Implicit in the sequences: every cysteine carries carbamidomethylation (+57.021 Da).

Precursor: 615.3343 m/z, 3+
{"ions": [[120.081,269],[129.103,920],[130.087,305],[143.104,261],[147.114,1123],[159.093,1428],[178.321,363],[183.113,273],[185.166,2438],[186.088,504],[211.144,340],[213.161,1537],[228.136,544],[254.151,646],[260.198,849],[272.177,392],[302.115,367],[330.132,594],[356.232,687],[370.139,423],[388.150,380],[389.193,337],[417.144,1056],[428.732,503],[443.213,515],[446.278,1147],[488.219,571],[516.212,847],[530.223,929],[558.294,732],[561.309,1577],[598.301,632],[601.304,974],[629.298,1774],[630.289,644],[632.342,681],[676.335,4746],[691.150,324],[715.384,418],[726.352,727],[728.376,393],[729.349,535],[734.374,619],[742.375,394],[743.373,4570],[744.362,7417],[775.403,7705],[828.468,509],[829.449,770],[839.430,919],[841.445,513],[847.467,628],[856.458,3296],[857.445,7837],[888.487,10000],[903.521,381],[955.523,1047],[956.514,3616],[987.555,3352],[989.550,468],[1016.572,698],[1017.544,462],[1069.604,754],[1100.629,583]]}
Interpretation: KVQSDGQIVLVDDWIK selected as M+1
Reliability: weak
Close rivals: KVQSDGQ[Deamidated]IVLVDDWIK, very weak
A deamidated peptide is hard to tell from a heavier isotope of the unmodified one.
Protein: ATP-dependent RNA helicase A (DHX9, Q08211); Position in protein: 1074-1089; Taxon: Homo sapiens
Fragment annotation, assuming the first: 129.103 -> y1-H2O+; 130.087 -> y1-NH3+; 147.114 -> y1+; 159.093 -> imm. W; 185.166 -> int. IV-CO; 186.088 -> int. GQ; 211.144 -> b2-NH3+; 213.161 -> int. IV; 228.136 -> int. VQ; 260.198 -> y2+; 302.115 -> int. DW; 330.132 -> int. VDD; 356.232 -> b3+; 388.150 -> int. QSDG; 417.144 -> int. DDW; 428.732 -> b8++; 443.213 -> int. LVDD; 446.278 -> y3+; 516.212 -> int. VDDW; 558.294 -> b5+; 561.309 -> y4+; 676.335 -> y5+; 726.352 -> b7-NH3+; 743.373 -> b7+; 775.403 -> y6+; 828.468 -> a8+; 839.430 -> b8-NH3+; 856.458 -> b8+; 888.487 -> y7+; 955.523 -> b9+; 987.555 -> y8+

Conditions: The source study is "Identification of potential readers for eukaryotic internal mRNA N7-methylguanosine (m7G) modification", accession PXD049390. Sample origin: Homo sapiens. Experimental condition: strain: HepG2; material: cell lysate; extract: biotinylated RNA probe streptavidin pull-down; fraction: gel band 02. The protease here was trypsin. Analysis was carried out on Orbitrap Fusion Lumos.